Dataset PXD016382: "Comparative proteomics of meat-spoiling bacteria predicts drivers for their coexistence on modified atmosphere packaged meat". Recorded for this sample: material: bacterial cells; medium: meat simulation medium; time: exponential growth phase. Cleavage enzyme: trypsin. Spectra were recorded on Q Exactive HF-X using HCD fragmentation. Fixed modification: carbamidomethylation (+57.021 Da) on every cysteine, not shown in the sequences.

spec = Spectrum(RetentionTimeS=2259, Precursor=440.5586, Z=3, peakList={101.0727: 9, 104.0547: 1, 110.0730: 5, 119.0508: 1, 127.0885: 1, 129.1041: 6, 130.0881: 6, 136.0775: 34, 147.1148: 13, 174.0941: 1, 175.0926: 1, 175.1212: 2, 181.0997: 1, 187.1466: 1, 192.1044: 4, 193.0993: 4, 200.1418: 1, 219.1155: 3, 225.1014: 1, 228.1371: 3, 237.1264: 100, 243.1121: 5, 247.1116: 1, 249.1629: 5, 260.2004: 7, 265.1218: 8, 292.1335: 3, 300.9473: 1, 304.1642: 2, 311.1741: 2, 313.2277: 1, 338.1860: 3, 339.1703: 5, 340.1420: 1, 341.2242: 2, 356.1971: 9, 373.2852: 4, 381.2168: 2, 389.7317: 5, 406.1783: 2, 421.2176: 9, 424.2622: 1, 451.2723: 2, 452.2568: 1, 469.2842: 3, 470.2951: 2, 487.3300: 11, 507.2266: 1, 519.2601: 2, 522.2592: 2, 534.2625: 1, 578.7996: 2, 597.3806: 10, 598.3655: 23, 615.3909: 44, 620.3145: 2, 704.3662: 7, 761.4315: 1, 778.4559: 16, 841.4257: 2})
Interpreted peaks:
y1 +R: 175.1212
y2 +E: 304.1642
y4 +TE: 534.2625
y6 +GL: 704.3662
y7 +H: 841.4257
y7^2: 421.2176
y9^2 +AM: 522.2592
y10^2 +L: 578.7996
a2: 249.1629
imm M: 104.0547
imm H: 110.0730
imm Y: 136.0775
Proposed peptide: YLAMHGLTEER, probability 99%
PTMs: none; Chemical formula: C57H90N16O18S; Precursor mass error: +15.1 ppm; Intensity explained: 18%; Bonds covered: 7 of 10; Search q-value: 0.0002; Protein: Aspartate carbamoyltransferase (pyrB, A0A2R8A043); Protein positions: 240-250; Measured neutral mass: 1318.654 Da; Order taken from the database: A3-M4, G6-L7, T8-E9
Probable second peptide in the scan: TYQNLLK (2+, m/z 440.26): y1 147.1148, y2 260.2004, b2 265.1218, y3 373.2852, y4 487.3300, b4 507.2266, y5 615.3909, b5 620.3145, y6 778.4559